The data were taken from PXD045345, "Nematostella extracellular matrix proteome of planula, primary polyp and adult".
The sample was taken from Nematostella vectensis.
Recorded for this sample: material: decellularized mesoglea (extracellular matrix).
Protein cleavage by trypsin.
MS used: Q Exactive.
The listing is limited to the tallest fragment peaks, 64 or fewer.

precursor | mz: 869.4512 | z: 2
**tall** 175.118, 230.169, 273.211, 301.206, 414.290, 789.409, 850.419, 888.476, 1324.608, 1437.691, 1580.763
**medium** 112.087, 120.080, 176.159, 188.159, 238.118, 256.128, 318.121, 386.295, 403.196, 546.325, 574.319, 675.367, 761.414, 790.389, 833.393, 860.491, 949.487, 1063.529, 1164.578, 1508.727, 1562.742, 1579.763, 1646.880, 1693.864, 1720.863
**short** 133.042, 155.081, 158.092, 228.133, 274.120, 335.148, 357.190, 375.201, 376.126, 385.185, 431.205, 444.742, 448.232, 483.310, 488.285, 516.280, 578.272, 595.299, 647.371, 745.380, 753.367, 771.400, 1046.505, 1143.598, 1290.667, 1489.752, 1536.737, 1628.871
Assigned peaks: 112.087 [imm R-NH3], 120.080 [imm F], 133.042 [imm C(cam)], 155.081 [int. PG], 158.092 [y(1)-NH3], 175.118 [y(1)], 230.169 [tag ion], 238.118 [int. PGT-H2O], 256.128 [int. PGT], 273.211 [a(1)], 274.120 [int. IC[+57.0215]], 301.206 [b(1)], 318.121 [y(2)-NH3], 335.148 [y(2)], 376.126 [int. C[+57.0215]TN], 386.295 [a(2)], 403.196 [int. PGTF], 414.290 [b(2)], 431.205 [y(3)-NH3], 448.232 [y(3)], 516.280 [int. PGTFL], 546.325 [a(3)], 574.319 [b(3)], 578.272 [y(4)-NH3], 595.299 [y(4)], 647.371 [a(4)], 675.367 [b(4)], 753.367 [y(6)], 761.414 [a(5)], 771.400 [b(5)-H2O], 789.409 [b(5)], 833.393 [y(7)-NH3], 850.419 [y(7)], 888.476 [b(6)], 949.487 [y(8)], 1046.505 [y(9)-NH3], 1063.529 [y(9)], 1143.598 [b(9)], 1164.578 [y(10)], 1290.667 [b(10)], 1324.608 [y(11)], 1437.691 [y(12)]
Likeliest peptide: [+229.1629]-AIC[+57.0215]TNVPGTFLC[+57.0215]R (99%)
Calculated mass: 1736.8905 Da
Mass error: -1.5 ppm
Cleavages seen: 11 of 12
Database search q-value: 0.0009
Precursor neutral mass: 1736.888 Da
Order not shown by the fragments: G8-T9